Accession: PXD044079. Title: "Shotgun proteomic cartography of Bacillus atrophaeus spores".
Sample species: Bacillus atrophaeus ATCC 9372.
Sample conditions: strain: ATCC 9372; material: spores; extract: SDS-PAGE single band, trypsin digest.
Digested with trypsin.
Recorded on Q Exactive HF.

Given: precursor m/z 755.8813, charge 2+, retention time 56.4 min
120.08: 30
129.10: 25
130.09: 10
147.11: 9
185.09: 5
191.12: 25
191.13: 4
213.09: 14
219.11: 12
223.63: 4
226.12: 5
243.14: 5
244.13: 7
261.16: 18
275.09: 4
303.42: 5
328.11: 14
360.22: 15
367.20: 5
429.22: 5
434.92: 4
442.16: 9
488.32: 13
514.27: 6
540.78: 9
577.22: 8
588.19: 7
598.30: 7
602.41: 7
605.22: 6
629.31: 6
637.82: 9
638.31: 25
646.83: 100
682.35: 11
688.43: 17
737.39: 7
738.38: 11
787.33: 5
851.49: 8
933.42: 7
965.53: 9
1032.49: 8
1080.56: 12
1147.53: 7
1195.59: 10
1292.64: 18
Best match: FAPDDNYSIKVNK
Reliability: very strong
Modified residues: none; Theoretical neutral mass: 1509.7464 Da; Intensity explained: 78%; Cleavages seen: 11 of 12; Species: Bacillus atrophaeus; Neutral mass: 1509.748 Da; Residues whose order the peaks leave open: S8-I9
Fragment annotation: 120.08 imm(F), 129.10 y1-H2O+, 130.09 y1-NH3+, 147.11 y1+, 185.09 PD-CO internal, 191.12 a2+, 213.09 PD internal, 219.11 b2+, 243.14 y2-H2O+, 244.13 y2-NH3+, 261.16 y2+, 328.11 PDD internal, 360.22 y3+, 488.32 y4+, 540.78 y9++, 598.30 y10++, 605.22 PDDNY internal, 637.82 y11-H2O++, 638.31 y11-NH3++, 646.83 y11++, 682.35 y12++, 688.43 y6+, 851.49 y7+, 965.53 y8+, 1080.56 y9+, 1195.59 y10+, 1292.64 y11+